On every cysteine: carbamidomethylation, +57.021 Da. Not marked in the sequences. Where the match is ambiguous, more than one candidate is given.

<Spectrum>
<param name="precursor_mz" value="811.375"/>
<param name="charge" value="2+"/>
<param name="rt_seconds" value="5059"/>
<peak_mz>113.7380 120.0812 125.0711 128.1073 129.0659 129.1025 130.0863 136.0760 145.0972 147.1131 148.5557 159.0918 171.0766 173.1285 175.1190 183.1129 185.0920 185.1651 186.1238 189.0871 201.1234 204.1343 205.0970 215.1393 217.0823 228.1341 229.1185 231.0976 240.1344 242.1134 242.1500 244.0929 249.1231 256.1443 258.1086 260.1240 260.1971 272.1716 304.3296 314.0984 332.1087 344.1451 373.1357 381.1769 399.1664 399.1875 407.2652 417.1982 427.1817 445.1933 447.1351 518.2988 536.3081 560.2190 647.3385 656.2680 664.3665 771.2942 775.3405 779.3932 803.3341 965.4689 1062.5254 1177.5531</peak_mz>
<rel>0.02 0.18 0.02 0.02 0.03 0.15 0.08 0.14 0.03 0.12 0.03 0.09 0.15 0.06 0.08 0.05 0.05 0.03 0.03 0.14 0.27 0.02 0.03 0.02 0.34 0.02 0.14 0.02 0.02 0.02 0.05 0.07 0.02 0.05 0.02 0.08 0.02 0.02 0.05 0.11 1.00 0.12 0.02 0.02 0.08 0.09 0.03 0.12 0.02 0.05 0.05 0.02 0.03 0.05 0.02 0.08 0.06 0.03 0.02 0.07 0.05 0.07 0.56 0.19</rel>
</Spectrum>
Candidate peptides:
#1 TDDIDPWDQEFLK: 99%
Mods: none
Molecular formula: C73H104N16O26
Theoretical neutral mass: 1620.7308 Da
Matched intensity: 76%
Bond coverage: 11 of 12
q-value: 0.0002
Assigned peaks: 120.0812 is immonium F | 129.1025 is y1-H2O | 130.0863 is y1-NH3 | 147.1131 is y1 | 159.0918 is immonium W | 189.0871 is a2 | 201.1234 is internal-DI-CO | 217.0823 is b2 | 229.1185 is internal-DI | 244.0929 is internal-DQ | 258.1086 is internal-QE | 260.1971 is y2 | 314.0984 is b3-H2O | 332.1087 is b3 | 344.1451 is internal-DDI | 373.1357 is internal-DQE | 399.1664 is internal-DPW | 407.2652 is y3 | 417.1982 is a4 | 427.1817 is b4-H2O | 445.1933 is b4 | 518.2988 is y4-H2O | 536.3081 is y4 | 560.2190 is b5 | 647.3385 is y5-NH3 | 656.2680 is internal-PWDQE | 664.3665 is y5 | 779.3932 is y6 | 803.3341 is internal-PWDQEF | 965.4689 is y7 | 1062.5254 is y8 | 1177.5531 is y9

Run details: The protease used was trypsin. Analysis was carried out on Q Exactive.